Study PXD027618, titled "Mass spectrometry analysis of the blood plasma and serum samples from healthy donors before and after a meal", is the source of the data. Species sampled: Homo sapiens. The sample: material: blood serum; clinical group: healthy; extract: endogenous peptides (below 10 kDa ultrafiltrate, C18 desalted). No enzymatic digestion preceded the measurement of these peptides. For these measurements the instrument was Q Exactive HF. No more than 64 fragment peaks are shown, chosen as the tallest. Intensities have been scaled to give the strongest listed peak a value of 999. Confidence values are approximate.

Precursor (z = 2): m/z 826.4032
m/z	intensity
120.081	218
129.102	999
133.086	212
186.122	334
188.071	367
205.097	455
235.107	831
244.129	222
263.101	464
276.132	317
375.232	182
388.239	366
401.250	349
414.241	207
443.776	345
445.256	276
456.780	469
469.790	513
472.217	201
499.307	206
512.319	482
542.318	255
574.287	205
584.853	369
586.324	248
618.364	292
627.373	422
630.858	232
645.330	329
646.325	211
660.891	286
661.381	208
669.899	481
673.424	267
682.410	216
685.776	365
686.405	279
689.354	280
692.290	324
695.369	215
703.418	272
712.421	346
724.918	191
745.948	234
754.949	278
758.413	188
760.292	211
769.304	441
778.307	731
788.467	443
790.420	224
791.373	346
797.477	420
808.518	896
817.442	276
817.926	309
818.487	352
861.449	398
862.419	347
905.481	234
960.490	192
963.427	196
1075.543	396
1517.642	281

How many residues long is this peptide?
15 residues long.

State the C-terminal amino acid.
Tryptophan (W)

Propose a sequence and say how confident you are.
DFEGKDVATKVGEAW, probability 0.99

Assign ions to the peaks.
120.08 imm. F, 205.10 y(1), 235.11 a(2), 263.10 b(2), 276.13 y(2), 689.35 y(6), 692.29 b(6), 790.42 y(7), 861.45 y(8), 963.43 b(9), 1075.54 y(10)

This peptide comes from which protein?
Zinc finger protein 185 (ZNF185, O15231), residues 473 to 487.